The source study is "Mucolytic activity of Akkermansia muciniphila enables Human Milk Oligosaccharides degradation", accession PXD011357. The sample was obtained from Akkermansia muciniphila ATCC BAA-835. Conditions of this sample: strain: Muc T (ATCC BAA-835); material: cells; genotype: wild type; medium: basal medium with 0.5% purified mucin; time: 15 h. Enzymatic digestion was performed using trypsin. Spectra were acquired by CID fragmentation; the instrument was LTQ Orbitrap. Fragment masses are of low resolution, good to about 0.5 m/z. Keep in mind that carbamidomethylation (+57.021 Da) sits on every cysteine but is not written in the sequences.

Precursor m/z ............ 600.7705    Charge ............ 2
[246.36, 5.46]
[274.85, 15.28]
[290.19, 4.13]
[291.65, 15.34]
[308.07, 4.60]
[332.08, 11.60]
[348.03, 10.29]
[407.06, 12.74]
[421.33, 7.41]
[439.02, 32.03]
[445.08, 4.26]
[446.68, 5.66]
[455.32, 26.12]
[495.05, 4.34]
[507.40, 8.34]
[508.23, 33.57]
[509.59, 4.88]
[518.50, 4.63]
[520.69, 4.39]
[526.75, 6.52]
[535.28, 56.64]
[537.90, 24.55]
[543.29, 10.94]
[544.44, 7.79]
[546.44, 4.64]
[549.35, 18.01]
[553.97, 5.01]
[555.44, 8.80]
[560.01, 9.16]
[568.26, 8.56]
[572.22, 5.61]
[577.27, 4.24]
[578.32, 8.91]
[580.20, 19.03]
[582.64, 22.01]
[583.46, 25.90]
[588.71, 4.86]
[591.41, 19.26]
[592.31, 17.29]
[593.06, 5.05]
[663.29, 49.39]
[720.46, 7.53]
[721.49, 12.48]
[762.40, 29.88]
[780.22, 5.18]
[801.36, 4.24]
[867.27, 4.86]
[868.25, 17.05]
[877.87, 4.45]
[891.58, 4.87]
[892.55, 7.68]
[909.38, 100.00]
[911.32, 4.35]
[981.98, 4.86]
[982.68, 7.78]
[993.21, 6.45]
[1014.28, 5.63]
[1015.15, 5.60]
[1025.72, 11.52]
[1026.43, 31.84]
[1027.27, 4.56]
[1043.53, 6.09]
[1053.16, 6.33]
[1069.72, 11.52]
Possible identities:
1. MCFVNKMDR (firm, 99%)
Elemental formula: C49H81N15O14S3; Theoretical neutral mass: 1199.5250 Da; Bond coverage: 8 of 8; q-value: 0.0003; Stretches of unproven order: none
Peak assignments:
  290.19 y(2)
  549.35 y(4)
  663.29 y(5)
  332.08 y(5)++
  762.40 y(6)
  909.38 y(7)
  455.32 y(7)++
  535.28 y(8)++
  439.02 b(3)
  780.22 b(6)
  911.32 b(7)
  1026.43 b(8)
  892.55 y(7)-NH3
  1027.27 b(8) iso1